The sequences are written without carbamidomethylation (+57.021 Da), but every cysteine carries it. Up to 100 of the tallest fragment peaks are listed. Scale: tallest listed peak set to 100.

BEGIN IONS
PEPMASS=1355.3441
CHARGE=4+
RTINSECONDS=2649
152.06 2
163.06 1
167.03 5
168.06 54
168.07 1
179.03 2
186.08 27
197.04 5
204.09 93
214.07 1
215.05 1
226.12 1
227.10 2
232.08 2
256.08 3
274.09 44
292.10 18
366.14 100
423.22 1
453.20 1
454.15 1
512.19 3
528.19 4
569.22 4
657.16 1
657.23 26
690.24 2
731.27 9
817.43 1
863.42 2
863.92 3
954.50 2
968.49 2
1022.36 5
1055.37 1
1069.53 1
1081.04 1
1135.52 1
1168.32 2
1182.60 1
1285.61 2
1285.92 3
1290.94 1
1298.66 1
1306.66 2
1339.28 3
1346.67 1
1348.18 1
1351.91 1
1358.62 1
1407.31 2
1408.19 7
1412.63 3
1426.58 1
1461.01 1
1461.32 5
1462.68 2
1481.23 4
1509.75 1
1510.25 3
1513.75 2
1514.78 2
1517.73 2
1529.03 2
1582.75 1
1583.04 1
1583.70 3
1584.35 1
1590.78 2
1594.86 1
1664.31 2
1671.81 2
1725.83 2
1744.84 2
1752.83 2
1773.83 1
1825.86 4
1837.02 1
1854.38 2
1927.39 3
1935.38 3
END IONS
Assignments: [(817.43, "y7"), (954.50, "y8"), (1069.53, "y9"), (1182.60, "y10"), (1594.86, "y13"), (168.06, "HexNAc-2H2O oxonium"), (186.08, "HexNAc-H2O oxonium"), (204.09, "HexNAc oxonium"), (274.09, "NeuAc-H2O oxonium"), (292.10, "NeuAc oxonium"), (366.14, "HexHexNAc oxonium"), (512.19, "HexHexNAcFuc oxonium"), (528.19, "Hex2HexNAc oxonium"), (657.23, "HexHexNAcNeuAc oxonium"), (1306.66, "Y0 2+"), (1408.19, "Y1 2+"), (1481.23, "Y1+Fuc 2+"), (1509.75, "Y2 2+"), (1582.75, "Y2+Fuc 2+"), (1590.78, "Y3 2+"), (1671.81, "Y4 2+"), (1752.83, "Y5 2+"), (1510.25, "Y2 2+ isotope")]
Suggested sequence: AFEN(+2803.98)VTDLQWLILDHNLLENSK picked at isotope +2, 0.90
Chemical formula: C225H355N37O115; Backbone bonds with an ion: 5 of 21; Residues the ladder does not order: A1-Q9, W10-I12, N16-K22

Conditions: Proteins were subjected to digestion with trypsin. For these spectra the fragmentation method was HCD.